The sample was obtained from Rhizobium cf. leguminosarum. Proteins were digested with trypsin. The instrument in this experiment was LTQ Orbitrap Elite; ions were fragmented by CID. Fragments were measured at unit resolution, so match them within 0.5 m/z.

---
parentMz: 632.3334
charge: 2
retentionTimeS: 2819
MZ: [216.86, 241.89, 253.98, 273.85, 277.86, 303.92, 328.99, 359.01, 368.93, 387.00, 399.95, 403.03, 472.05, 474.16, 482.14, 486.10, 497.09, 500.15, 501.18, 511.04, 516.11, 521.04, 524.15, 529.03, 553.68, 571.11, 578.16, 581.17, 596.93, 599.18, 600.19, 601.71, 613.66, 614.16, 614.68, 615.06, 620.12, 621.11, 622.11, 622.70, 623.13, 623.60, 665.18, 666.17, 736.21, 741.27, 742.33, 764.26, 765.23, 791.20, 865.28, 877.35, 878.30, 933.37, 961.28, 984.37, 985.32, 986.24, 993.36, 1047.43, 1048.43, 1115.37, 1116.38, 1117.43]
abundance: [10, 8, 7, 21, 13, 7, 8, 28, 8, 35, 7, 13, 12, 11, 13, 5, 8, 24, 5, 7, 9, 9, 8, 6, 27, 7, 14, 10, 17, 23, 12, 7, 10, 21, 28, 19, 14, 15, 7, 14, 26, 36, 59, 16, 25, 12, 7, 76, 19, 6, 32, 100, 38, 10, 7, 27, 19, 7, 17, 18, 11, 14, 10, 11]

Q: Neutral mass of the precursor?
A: 1262.652 Da, obtained as 2 × (m/z − 1.00728).

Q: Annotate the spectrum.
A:
- 578.16: y5
- 665.18: y6 +S
- 764.26: y7 +V
- 877.35: y8 +I
- 1047.43: y10 +GI
- 524.15: y10(2+)
- 216.86: b2 +SE
- 273.85: b3 +G
- 387.00: b4 +I
- 500.15: b5 +I
- 599.18: b6 +V
- 933.37: b9 +SC[Carbamidomethyl]S
- 1117.43: b11 +AL
- 368.93: b4-18
- 482.14: b5-18
- 581.17: b6-18
- 359.01: a4
- 472.05: a5
- 571.11: a6
- 623.60: p-18(2+)
- 501.18: b5 isotope
- 600.19: b6 isotope
- 666.17: y6 isotope
- 765.23: y7 isotope
- 878.30: y8 isotope
- 1048.43: y10 isotope

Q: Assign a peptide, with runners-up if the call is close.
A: SEGIIVSC[Carbamidomethyl]SALK, 99%

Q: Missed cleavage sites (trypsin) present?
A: It has none.

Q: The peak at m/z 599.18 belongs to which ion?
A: At m/z 599.18 the ion is b6, which denotes the first 6 residues (SEGIIV), charge 1+.

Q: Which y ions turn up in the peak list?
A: y5, y6, y7, y8 and y10.

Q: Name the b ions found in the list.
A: b2, b3, b4, b5, b6, b9 and b11.